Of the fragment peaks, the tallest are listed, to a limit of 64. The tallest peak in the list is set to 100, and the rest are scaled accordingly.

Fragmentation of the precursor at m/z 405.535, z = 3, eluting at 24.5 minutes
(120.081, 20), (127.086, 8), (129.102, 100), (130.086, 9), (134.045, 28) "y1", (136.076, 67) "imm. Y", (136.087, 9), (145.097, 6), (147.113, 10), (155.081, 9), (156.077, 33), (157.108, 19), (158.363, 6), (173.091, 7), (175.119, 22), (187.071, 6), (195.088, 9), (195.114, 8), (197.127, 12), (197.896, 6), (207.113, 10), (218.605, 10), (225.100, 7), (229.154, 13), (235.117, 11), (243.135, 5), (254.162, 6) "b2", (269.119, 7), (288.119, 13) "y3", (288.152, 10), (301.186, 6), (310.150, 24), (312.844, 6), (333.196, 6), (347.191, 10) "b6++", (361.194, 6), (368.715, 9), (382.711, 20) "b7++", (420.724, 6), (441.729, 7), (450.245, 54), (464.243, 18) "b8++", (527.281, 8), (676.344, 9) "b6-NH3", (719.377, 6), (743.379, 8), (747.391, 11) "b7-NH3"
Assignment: RPPGREAYPGD (0.99)
Explained intensity: 26%
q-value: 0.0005
Specificity: one end was not made by the enzyme

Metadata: Sample details: material: conidial surface peptides (trypsin shaving); medium: potato dextrose agar. Proteolytic enzyme: trypsin. Spectra from Q Exactive HF.